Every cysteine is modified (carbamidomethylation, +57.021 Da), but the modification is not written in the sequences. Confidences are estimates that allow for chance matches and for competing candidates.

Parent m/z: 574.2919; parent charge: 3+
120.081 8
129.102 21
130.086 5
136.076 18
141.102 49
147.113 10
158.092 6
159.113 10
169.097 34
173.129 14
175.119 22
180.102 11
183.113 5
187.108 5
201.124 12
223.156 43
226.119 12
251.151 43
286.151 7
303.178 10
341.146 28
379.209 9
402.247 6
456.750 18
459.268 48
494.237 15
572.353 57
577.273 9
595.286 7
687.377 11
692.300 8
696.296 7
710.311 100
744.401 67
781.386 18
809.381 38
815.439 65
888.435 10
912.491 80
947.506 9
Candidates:
- HIGADTDVPAGDIGVGAR (99%)
Mods: none; Calculated monoisotopic mass: 1719.8540 Da; Error: -0.1 ppm; Intensity explained: 85%; Residues whose order the peaks leave open: H1-I2, G3-A4, G16-A17
Assignments:
120.081 8 none
129.102 21 none
130.086 5 none
136.076 18 none
141.102 49 internal-PA-CO
147.113 10 none
158.092 6 y1-NH3
159.113 10 none
169.097 34 internal-PA
173.129 14 none
175.119 22 y1
180.102 11 none
183.113 5 none
187.108 5 none
201.124 12 none
223.156 43 a2
226.119 12 internal-PAG
251.151 43 b2
286.151 7 y3-NH3
303.178 10 y3
341.146 28 internal-PAGD
379.209 9 b4
402.247 6 y4
456.750 18 y10 2+
459.268 48 y5
494.237 15 b5
572.353 57 y6
577.273 9 b6-H2O
595.286 7 b6
687.377 11 y7
692.300 8 b7-H2O
696.296 7 none
710.311 100 b7
744.401 67 y8
781.386 18 a8
809.381 38 b8
815.439 65 y9
888.435 10 none
912.491 80 y10
947.506 9 none

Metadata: The protease used was trypsin. Peptides were fragmented with HCD and the spectra were recorded on Q Exactive HF.